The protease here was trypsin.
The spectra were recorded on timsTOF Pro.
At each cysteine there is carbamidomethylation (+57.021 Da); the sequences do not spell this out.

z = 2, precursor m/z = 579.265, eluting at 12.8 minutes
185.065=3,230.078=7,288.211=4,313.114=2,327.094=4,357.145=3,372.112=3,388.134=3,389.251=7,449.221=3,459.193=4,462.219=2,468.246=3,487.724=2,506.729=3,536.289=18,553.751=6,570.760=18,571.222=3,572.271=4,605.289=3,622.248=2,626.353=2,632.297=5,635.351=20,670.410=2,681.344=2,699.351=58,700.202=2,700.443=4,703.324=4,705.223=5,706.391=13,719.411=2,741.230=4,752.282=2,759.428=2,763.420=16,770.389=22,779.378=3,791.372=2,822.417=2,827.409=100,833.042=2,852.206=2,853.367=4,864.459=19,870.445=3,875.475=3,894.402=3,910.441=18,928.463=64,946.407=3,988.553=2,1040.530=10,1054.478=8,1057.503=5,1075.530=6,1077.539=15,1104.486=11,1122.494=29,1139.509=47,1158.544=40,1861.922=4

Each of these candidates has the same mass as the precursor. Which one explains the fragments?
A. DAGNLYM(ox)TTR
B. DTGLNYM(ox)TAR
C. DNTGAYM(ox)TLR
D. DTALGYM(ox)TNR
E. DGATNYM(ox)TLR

C, sequence DNTGAYM(ox)TLR. Ion matches (b and y): 0 for A, 0 for B, 8 for C, 0 for D and 4 for E.

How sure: 99%
Peaks accounted for: 230.078 = b2 | 313.114 = b3-H2O | 389.251 = y3 | 536.289 = y4 | 570.760 = parent-NH3++ | 622.248 = b6 | 635.351 = y5-CH4SO | 681.344 = y5-H2O | 699.351 = y5 | 706.391 = y6-CH4SO | 770.389 = y6 | 827.409 = y7 | 864.459 = y8-CH4SO | 910.441 = y8-H2O | 928.463 = y8